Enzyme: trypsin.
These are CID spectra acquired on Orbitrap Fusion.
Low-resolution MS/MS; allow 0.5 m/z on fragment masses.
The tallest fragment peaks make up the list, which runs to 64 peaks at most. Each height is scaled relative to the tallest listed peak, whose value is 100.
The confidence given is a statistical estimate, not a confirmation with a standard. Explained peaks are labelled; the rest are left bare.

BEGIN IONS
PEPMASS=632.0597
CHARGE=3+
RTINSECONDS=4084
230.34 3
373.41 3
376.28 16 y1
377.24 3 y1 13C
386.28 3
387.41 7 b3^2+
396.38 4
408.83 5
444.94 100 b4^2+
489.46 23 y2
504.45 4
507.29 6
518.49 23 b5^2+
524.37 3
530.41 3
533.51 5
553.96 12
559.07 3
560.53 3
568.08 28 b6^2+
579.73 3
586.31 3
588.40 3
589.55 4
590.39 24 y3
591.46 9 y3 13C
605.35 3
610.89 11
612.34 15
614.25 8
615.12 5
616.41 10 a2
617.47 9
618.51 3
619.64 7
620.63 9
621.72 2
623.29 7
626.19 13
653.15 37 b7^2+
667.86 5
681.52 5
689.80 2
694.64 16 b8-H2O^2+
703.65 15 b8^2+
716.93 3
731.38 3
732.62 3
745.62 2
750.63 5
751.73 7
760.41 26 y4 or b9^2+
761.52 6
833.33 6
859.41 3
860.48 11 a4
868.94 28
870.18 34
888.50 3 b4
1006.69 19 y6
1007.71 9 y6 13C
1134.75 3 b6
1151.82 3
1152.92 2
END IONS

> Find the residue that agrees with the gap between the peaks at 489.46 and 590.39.
The residue mass of threonine (T) is 101.05, which matches the gap of 100.93.

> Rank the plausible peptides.
[+229.1629]-K[+229.1629]GEDFVK[+42.0106]TLK[+229.1629]
How sure: 0.99

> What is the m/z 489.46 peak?
The ion at m/z 489.46 is y2, corresponding to the last 2 residues (LK), charge 1+.

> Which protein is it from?
Malate dehydrogenase, mitochondrial (MDH2, P40926), residues 329 to 338.

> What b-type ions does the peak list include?
b3, b4, b5, b6, b7 and b8.